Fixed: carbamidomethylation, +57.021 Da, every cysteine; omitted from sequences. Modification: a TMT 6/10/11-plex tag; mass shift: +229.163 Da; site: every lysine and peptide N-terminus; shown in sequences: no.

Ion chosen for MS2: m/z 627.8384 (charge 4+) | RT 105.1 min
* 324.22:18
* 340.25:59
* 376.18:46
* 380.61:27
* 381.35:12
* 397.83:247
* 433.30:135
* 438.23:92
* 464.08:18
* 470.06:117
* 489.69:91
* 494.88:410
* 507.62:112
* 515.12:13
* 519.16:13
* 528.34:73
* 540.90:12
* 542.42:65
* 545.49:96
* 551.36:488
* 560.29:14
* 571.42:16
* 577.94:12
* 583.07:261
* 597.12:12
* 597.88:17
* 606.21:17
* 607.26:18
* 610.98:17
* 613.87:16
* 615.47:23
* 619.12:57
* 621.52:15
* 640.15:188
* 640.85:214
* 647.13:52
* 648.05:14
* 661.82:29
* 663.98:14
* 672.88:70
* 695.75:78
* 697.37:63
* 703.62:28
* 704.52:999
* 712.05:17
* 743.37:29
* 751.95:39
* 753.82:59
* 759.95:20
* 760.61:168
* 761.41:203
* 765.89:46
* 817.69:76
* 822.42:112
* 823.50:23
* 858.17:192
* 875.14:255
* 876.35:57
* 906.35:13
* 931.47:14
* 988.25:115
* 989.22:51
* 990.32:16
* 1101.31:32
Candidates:
- CEQLDLLQDWLADFRK 0.99
Mods: only the fixed ones
Calculated mass: 2507.3248 Da
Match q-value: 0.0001
Protein match: Sphingomyelin phosphodiesterase 3 (Smpd3, Q9JJY3)
Protein positions: 471-486
Precursor neutral mass: 2507.324 Da
Marked peaks: 340.25 y(3)(2+); 376.18 y(1); 397.83 y(4)(2+); 433.30 y(5)(2+); 438.23 b(5)(2+); 470.06 y(9)(3+); 489.69 y(6)(2+); 494.88 b(6)(2+); 507.62 y(10)(3+); 545.49 y(11)(3+); 551.36 b(7)(2+); 619.12 a(3); 640.85 y(8)(2+); 647.13 b(3); 648.05 b(3) M+1; 672.88 b(9)(2+); 704.52 y(9)(2+); 761.41 y(10)(2+); 765.89 b(10)(2+); 822.42 b(11)(2+); 858.17 b(5)-NH3 or b(12)(2+); 875.14 b(5) or y(12)(2+); 988.25 b(6); 989.22 b(6) M+1; 1101.31 b(7)

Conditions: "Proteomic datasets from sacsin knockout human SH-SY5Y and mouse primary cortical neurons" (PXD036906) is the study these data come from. The sample under study is from Mus musculus. Proteins were subjected to digestion with trypsin. Spectra were acquired by CID fragmentation. Fragment masses are of low resolution, good to about 0.5 m/z.